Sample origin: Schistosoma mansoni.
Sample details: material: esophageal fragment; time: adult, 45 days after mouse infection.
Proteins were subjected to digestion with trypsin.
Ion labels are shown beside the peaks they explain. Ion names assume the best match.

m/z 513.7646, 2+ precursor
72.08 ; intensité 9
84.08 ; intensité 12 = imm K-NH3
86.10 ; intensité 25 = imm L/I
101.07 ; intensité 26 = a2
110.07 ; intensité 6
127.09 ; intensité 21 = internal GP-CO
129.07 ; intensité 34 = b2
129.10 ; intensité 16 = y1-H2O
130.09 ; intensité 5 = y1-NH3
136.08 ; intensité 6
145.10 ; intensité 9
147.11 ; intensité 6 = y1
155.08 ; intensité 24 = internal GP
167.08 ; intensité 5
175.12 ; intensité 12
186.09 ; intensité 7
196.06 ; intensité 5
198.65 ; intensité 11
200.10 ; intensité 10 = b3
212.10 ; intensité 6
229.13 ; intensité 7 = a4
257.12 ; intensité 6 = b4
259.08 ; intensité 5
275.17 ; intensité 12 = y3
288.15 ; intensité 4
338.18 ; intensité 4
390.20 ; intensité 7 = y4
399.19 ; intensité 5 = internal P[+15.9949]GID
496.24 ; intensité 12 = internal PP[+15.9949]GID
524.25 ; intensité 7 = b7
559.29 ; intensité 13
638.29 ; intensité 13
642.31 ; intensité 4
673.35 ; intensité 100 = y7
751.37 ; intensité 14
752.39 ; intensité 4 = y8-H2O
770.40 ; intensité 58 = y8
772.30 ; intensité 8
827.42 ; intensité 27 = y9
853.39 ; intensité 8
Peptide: GAAGPP[+15.9949]GIDGAK
Estimated confidence: 70%
Competing matches: other [30%]
Precursor neutral mass: 1025.515 Da